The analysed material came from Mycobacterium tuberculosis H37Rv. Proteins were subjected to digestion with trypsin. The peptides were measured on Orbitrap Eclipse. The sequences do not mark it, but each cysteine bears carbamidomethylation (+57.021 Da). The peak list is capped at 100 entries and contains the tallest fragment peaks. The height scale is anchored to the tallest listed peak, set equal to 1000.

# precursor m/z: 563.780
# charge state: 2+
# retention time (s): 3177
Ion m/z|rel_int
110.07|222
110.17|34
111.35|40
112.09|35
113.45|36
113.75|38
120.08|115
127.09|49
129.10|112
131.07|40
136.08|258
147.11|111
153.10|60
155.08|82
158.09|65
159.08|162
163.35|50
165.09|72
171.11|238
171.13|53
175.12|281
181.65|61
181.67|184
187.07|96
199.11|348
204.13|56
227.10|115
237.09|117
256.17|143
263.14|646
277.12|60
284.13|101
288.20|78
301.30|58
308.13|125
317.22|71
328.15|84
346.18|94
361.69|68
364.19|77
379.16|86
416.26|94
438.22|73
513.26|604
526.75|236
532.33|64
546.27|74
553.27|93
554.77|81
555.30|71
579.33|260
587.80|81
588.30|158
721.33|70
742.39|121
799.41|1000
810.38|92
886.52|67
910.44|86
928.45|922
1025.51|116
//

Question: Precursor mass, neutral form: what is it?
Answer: (m/z − 1.00728) × 2 = 1125.545 Da.

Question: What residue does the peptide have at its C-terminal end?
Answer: Arginine, written R.

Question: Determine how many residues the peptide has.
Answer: The peptide is 9 residues long.

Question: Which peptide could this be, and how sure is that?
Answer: TPEGYYQIR
How sure: 99%

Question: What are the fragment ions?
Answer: [(112.09, "imm. R-NH3"), (136.08, "imm. Y"), (158.09, "y1-NH3"), (159.08, "internal EG-CO"), (171.11, "a2"), (175.12, "y1"), (187.07, "internal EG"), (199.11, "b2"), (227.10, "internal PE"), (284.13, "internal PEG"), (288.20, "y2"), (328.15, "b3"), (416.26, "y3"), (513.26, "y8++"), (554.77, "prec-H2O++"), (579.33, "y4"), (742.39, "y5"), (799.41, "y6"), (910.44, "y7-H2O"), (928.45, "y7"), (1025.51, "y8")]

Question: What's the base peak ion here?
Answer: mz=799.41; ion=y6; description=the last 6 residues (GYYQIR), charge 1+

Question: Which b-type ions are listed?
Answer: b2 and b3.